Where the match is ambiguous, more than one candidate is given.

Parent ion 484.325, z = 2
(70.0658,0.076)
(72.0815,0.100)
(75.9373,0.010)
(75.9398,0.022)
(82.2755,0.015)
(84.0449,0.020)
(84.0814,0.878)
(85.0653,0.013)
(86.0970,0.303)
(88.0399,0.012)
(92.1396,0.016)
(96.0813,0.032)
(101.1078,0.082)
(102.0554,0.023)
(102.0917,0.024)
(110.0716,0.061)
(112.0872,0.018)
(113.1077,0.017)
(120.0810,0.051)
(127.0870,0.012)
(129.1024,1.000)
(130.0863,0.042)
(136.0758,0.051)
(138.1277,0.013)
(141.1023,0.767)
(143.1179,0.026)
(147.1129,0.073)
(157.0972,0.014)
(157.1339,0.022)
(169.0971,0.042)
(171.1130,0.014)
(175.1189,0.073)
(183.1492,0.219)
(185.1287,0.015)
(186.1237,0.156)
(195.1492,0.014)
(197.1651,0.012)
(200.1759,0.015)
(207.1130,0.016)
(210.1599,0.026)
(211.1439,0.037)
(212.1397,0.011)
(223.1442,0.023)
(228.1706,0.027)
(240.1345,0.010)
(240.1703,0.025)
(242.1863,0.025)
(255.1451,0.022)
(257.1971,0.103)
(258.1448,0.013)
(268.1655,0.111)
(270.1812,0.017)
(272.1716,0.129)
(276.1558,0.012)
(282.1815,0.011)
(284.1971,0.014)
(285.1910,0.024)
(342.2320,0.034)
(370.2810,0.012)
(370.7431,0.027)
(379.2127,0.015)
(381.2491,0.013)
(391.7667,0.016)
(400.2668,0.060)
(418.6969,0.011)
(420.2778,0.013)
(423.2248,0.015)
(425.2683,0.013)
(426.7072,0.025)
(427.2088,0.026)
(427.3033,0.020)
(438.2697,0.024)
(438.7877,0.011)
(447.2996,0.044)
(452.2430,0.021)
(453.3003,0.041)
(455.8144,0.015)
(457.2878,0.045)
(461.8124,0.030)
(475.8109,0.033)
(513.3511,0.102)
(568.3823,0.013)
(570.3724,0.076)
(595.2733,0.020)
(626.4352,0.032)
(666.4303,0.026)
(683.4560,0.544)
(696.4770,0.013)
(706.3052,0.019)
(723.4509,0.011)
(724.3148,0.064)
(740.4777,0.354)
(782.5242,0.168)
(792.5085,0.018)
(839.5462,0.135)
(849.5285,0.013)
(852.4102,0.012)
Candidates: {"KVGLIK(cam)PR": 0.25}
Measured neutral mass: 966.635 Da
Peak annotations: {"70.0658": "immonium P", "72.0815": "immonium V", "84.0814": "immonium K-NH3", "86.0970": "immonium L/I", "101.1078": "a1", "112.0872": "immonium R-NH3", "175.1189": "y1", "200.1759": "a2", "210.1599": "b2-H2O", "211.1439": "b2-NH3", "228.1706": "b2", "255.1451": "y2-NH3", "257.1971": "a3", "268.1655": "b3-NH3", "270.1812": "internal VGL", "272.1716": "y2", "284.1971": "internal GLI", "285.1910": "b3", "342.2320": "y5^2", "370.7431": "y6^2", "381.2491": "b4-NH3", "420.2778": "y7^2", "457.2878": "y3", "475.8109": "p-NH3^2", "570.3724": "y4", "666.4303": "y5-NH3", "683.4560": "y5", "696.4770": "b6", "723.4509": "y6-NH3", "740.4777": "y6", "839.5462": "y7"}

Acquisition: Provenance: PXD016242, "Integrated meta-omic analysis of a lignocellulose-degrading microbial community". The sample: organism: SEM1b microbial consortium (Ruminiclostridium thermocellum, Coprothermobacter proteolyticus, Methanothermobacter thermautotrophicus and others); material: cells from culture; medium: spruce cellulose medium; time: 38 h. Digestion of the proteins employed trypsin. Instrument: Q Exactive; fragmentation: HCD.